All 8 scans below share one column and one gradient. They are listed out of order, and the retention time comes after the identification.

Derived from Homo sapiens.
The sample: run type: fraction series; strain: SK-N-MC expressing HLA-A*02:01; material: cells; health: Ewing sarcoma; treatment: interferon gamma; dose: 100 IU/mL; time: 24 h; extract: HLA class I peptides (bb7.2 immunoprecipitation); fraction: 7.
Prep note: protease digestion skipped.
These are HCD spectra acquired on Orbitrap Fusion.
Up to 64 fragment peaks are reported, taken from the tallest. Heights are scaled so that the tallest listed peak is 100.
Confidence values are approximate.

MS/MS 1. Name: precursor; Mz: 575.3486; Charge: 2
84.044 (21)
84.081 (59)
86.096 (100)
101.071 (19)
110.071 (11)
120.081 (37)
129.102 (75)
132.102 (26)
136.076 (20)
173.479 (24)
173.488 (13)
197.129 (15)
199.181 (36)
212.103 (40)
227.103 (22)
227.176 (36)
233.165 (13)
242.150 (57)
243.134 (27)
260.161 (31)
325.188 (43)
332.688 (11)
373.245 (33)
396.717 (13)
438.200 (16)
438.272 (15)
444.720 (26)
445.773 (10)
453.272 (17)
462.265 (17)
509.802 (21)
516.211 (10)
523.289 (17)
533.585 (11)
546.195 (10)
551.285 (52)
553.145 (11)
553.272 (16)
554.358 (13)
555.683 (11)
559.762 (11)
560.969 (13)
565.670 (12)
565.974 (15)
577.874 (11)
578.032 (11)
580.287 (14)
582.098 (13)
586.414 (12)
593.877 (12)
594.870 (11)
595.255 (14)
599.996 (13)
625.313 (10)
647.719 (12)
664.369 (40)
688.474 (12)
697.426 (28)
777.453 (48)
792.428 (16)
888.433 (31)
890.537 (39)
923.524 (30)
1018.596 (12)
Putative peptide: LLPEPNILQL
Assignment confidence: confident
Assignments:
- 132.102: y1
- 260.161: y2
- 373.245: y3
- 697.426: y6
- 923.524: y8
- 227.176: b2
- 453.272: b4
- 664.369: b6
- 777.453: b7
- 890.537: b8
- 1018.596: b9
- 242.150: y2-H2O
- 243.134: y2-NH3
- 199.181: a2
- 325.188: PNI internal
- 438.200: PEPN internal
- 438.272: PNIL internal
- 551.285: PEPNI internal
- 84.044: imm(E-H2O)
- 86.096: imm(L/I)
- 101.071: imm(Q)
tR = 106.4 min

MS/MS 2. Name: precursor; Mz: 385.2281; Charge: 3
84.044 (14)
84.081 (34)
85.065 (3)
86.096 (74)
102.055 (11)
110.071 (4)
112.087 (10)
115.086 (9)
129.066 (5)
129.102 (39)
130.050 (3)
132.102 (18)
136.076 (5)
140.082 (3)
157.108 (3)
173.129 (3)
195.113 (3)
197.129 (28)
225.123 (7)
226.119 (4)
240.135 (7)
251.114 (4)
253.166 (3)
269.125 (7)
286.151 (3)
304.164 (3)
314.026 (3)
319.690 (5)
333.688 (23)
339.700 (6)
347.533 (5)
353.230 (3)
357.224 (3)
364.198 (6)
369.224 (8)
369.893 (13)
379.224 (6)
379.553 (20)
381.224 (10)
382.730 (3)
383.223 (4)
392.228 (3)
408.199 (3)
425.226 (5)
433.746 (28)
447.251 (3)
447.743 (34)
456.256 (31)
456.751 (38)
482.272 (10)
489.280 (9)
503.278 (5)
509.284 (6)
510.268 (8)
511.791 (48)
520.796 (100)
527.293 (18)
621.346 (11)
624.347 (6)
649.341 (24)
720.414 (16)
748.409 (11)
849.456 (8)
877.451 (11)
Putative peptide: [-17.0265]-QLRERVEKL
Assignment confidence: confident
Assignments:
- 132.102: y1
- 225.123: b2
- 381.224: b3
- 510.268: b4
- 333.688: b5 2+
- 383.223: b6 2+
- 447.743: b7 2+
- 511.791: b8 2+
- 364.198: b3-NH3
- 649.341: b5-NH3
- 748.409: b6-NH3
- 877.451: b7-NH3
- 503.278: b8-NH3 2+
- 84.044: a1
- 197.129: a2
- 353.230: a3
- 482.272: a4
- 379.224: prec-H2O 3+
- 379.553: prec-NH3 3+
- 286.151: RE internal
- 84.081: imm(K-NH3)
- 86.096: imm(L/I)
- 102.055: imm(E)
- 112.087: imm(R-NH3)
tR = 42.3 min

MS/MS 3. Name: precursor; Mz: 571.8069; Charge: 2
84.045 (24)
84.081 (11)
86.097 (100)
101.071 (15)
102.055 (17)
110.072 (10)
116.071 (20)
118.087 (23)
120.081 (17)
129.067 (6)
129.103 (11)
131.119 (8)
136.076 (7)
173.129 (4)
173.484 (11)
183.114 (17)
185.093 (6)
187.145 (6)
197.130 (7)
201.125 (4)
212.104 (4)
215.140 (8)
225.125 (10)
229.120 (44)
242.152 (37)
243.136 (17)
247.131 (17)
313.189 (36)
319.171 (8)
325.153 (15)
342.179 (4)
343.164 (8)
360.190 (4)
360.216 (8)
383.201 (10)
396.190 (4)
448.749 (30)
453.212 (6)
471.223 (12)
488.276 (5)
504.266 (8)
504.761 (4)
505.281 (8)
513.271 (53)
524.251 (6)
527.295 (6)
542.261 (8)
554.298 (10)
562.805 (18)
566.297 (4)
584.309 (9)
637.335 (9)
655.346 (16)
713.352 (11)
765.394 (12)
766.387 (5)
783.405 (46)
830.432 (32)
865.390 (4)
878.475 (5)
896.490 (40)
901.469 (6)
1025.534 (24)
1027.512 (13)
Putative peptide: IQAPSGTQLEV
Assignment confidence: confident
Assignments:
- 118.087: y1
- 247.131: y2
- 360.216: y3
- 488.276: y4
- 830.432: y8
- 901.469: y9
- 242.152: b2
- 313.189: b3
- 554.298: b6
- 655.346: b7
- 783.405: b8
- 896.490: b9
- 1025.534: b10
- 229.120: y2-H2O
- 225.125: b2-NH3
- 637.335: b7-H2O
- 765.394: b8-H2O
- 878.475: b9-H2O
- 562.805: prec-H2O 2+
- 185.093: PS internal
- 215.140: LE-CO internal
- 243.136: LE internal
- 343.164: PSGT internal
- 471.223: PSGTQ internal
- 584.309: PSGTQL internal
- 84.045: imm(E-H2O)
- 86.097: imm(L/I)
- 101.071: imm(Q)
- 102.055: imm(E)
tR = 65.2 min

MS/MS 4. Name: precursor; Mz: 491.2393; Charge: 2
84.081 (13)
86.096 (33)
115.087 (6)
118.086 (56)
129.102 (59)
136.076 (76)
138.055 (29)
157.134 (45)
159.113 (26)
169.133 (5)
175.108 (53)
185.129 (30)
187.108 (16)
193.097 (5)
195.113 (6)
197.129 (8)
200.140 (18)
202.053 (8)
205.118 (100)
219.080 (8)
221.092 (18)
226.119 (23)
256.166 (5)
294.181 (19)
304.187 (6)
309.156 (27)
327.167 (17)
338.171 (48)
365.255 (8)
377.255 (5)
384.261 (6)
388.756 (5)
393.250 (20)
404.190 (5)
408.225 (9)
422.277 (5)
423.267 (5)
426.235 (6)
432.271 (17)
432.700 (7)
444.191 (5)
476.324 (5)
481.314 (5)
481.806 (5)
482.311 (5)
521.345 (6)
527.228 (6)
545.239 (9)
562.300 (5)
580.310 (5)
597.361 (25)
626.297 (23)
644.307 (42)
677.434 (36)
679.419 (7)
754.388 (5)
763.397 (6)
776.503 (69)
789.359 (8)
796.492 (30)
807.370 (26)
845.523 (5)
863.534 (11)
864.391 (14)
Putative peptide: AM[+15.9949]PQTVYGV
Assignment confidence: confident
Assignments:
- 118.086: y1
- 175.108: y2
- 338.171: y3
- 763.397: y7
- 219.080: b2
- 444.191: b4
- 545.239: b5
- 644.307: b6
- 807.370: b7
- 864.391: b8
- 527.228: b5-H2O
- 580.310: b6-CH4SO
- 626.297: b6-H2O
- 789.359: b7-H2O
- 309.156: PQT-H2O internal
- 327.167: PQT internal
- 426.235: PQTV internal
- 136.076: imm(Y)
Likely interfering peptide: ALAKPPVVSV/2 at m/z 490.81, with b2 185.129, y2 205.118, b3 256.166, y3 304.187, b4 384.261, b5 481.314, y6 597.361, b7 677.434, b8 776.503, y8 796.492, b9 863.534
tR = 53.4 min

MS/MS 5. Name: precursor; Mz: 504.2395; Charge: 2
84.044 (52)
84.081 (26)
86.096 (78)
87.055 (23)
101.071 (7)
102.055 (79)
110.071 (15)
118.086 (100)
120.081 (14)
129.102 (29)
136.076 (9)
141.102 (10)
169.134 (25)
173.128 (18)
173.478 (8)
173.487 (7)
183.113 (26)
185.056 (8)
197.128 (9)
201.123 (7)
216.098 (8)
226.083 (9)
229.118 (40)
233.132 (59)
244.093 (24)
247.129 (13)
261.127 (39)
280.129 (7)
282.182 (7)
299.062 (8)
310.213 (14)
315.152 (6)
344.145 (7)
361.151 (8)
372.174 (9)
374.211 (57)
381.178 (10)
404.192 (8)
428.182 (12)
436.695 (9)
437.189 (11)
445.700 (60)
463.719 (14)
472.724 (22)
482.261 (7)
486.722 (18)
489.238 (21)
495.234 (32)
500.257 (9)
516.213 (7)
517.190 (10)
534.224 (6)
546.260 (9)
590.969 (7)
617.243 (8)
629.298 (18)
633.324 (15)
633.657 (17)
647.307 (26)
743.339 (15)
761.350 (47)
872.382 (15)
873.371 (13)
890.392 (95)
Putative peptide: M[+15.9949]LIDGTNEV
Assignment confidence: confident
Assignments:
- 118.086: y1
- 247.129: y2
- 261.127: b2
- 374.211: b3
- 489.238: b4
- 546.260: b5
- 647.307: b6
- 761.350: b7
- 890.392: b8
- 229.118: y2-H2O
- 344.145: y3-NH3
- 617.243: y6-NH3
- 197.128: b2-CH4SO
- 310.213: b3-CH4SO
- 482.261: b5-CH4SO
- 629.298: b6-H2O
- 743.339: b7-H2O
- 872.382: b8-H2O
- 873.371: b8-NH3
- 233.132: a2
- 495.234: prec-H2O 2+
- 216.098: TN internal
- 226.083: NE-H2O internal
- 244.093: NE internal
- 84.044: imm(E-H2O)
- 86.096: imm(L/I)
- 87.055: imm(N)
- 102.055: imm(E)
tR = 56.3 min

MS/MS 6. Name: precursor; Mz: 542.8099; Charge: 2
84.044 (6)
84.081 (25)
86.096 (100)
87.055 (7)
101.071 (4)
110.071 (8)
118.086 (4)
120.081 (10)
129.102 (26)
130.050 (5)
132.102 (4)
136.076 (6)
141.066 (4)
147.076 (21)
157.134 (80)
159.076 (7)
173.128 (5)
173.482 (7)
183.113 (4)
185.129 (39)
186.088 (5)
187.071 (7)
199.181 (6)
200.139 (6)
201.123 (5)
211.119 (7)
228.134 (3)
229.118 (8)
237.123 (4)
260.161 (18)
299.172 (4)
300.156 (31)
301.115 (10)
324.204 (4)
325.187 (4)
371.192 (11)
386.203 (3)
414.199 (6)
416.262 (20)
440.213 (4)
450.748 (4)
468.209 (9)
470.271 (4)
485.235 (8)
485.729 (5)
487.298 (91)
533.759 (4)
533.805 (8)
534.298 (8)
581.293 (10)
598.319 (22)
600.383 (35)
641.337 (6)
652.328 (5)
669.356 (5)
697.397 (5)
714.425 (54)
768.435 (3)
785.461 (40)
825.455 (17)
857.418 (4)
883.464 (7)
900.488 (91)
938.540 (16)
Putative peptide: ALDANIARLQ
Assignment confidence: confident
Assignments:
- 147.076: y1
- 260.161: y2
- 416.262: y3
- 487.298: y4
- 600.383: y5
- 714.425: y6
- 785.461: y7
- 900.488: y8
- 450.748: y8 2+
- 185.129: b2
- 300.156: b3
- 371.192: b4
- 485.235: b5
- 598.319: b6
- 669.356: b7
- 825.455: b8
- 938.540: b9
- 130.050: y1-NH3
- 470.271: y4-NH3
- 697.397: y6-NH3
- 768.435: y7-NH3
- 883.464: y8-NH3
- 468.209: b5-NH3
- 581.293: b6-NH3
- 652.328: b7-NH3
- 157.134: a2
- 533.805: prec-H2O 2+
- 534.298: prec-NH3 2+
- 159.076: DA-CO internal
- 186.088: AN internal
- 187.071: DA internal
- 200.139: NI-CO internal
- 201.123: LD-CO internal
- 228.134: NI internal
- 229.118: LD internal
- 299.172: ANI internal
- 301.115: DAN internal
- 414.199: LDAN internal
- 84.044: imm(Q-NH3)
- 86.096: imm(L/I)
- 87.055: imm(N)
- 101.071: imm(Q)
tR = 54.6 min

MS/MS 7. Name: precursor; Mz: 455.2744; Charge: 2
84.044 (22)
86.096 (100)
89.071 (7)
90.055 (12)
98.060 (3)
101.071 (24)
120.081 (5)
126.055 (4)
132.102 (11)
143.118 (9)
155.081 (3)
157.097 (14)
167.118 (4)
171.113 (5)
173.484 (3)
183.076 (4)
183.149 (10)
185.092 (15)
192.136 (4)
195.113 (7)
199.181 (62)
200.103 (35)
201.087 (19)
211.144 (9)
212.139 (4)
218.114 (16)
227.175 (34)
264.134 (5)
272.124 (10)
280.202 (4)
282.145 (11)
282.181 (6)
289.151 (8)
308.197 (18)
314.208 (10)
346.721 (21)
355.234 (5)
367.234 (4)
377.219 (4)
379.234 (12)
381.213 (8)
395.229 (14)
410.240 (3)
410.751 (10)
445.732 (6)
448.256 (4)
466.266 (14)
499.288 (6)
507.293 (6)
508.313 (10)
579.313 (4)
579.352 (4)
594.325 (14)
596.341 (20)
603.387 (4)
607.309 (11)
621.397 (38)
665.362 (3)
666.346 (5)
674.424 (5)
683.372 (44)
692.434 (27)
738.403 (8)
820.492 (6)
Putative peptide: LISPPLAQA
Assignment confidence: confident
Assignments:
- 90.055: y1
- 218.114: y2
- 289.151: y3
- 499.288: y5
- 596.341: y6
- 683.372: y7
- 227.175: b2
- 314.208: b3
- 508.313: b5
- 621.397: b6
- 692.434: b7
- 820.492: b8
- 200.103: y2-H2O
- 201.087: y2-NH3
- 272.124: y3-NH3
- 579.313: y6-NH3
- 665.362: y7-H2O
- 666.346: y7-NH3
- 603.387: b6-H2O
- 674.424: b7-H2O
- 199.181: a2
- 157.097: SP-CO internal
- 167.118: PP-CO internal
- 183.149: PL-CO internal
- 185.092: SP internal
- 195.113: PP internal
- 211.144: PL internal
- 264.134: SPP-H2O internal
- 282.145: SPP internal
- 282.181: PLA internal
- 308.197: PPL internal
- 379.234: PPLA internal
- 395.229: ISPP internal
- 410.240: PLAQ internal
- 507.293: PPLAQ internal
- 84.044: imm(Q-NH3)
- 86.096: imm(L/I)
- 101.071: imm(Q)
tR = 68.3 min

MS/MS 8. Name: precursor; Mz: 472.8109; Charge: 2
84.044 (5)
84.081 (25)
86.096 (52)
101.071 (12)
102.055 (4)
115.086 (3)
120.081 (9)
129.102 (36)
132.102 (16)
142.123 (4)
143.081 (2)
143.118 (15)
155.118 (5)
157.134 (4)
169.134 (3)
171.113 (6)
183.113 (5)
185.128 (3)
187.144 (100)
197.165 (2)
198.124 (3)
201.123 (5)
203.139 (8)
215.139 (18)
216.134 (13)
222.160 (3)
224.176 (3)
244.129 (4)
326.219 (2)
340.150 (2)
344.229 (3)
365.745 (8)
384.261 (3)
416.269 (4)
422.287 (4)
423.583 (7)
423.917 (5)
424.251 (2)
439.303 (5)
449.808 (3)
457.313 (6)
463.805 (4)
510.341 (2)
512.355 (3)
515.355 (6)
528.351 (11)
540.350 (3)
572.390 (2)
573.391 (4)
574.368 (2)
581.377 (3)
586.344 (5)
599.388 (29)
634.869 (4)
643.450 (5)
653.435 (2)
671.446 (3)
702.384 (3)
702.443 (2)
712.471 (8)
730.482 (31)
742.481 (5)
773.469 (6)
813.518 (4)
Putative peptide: TLSKKLAAI
Assignment confidence: confident
Assignments:
- 132.102: y1
- 203.139: y2
- 515.355: y5
- 643.450: y6
- 730.482: y7
- 365.745: y7 2+
- 422.287: y8 2+
- 215.139: b2
- 671.446: b6
- 742.481: b7
- 813.518: b8
- 185.128: y2-H2O
- 712.471: y7-H2O
- 540.350: b5-H2O
- 653.435: b6-H2O
- 187.144: a2
- 463.805: prec-H2O 2+
- 115.086: AA-CO internal
- 143.081: AA internal
- 183.113: LS-H2O internal
- 198.124: SK-H2O internal
- 201.123: LS internal
- 216.134: SK internal
- 326.219: SKK-H2O internal
- 344.229: SKK internal
- 384.261: KLAA internal
- 457.313: LSKK internal
- 84.081: imm(K-NH3)
- 86.096: imm(L/I)
tR = 37.9 min